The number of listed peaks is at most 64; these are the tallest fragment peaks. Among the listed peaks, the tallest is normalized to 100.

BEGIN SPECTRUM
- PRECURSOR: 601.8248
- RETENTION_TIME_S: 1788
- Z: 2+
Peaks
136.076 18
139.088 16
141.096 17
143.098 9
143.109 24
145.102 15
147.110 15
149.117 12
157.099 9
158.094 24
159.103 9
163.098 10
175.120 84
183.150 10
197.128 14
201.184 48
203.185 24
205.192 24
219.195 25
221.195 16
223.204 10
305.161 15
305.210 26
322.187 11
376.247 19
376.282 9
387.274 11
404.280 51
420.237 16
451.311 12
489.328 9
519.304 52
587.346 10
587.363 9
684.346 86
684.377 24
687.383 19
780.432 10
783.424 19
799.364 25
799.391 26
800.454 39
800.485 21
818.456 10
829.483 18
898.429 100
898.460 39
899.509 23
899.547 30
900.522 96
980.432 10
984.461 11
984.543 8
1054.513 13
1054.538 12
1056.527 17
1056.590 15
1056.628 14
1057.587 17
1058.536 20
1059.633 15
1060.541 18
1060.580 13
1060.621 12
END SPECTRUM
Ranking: {"[iTRAQ8plex]-VDFNTFR": "95%"}
Molecular formula: C48[13C]7H83N14[15N]O15
Monoisotopic mass: 1201.6398 Da
Share of listed intensity explained: 27%
Source protein: Glutathione peroxidase (GPX2, A0ABI7ZG21)
Organism: Felis catus
Peak identities:
- y1-17, 158.094
- y1, 175.120
- y2-17, 305.161
- cleaved tag, 305.210
- y2, 322.187
- a1, 376.282
- b1, 404.280
- b2, 519.304
- y5, 684.346
- b4, 780.432
- y6, 799.364

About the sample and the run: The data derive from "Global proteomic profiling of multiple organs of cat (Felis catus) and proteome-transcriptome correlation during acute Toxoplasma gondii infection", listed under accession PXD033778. Organism: Felis catus. Cleaved with trypsin. These spectra were measured on TripleTOF 5600.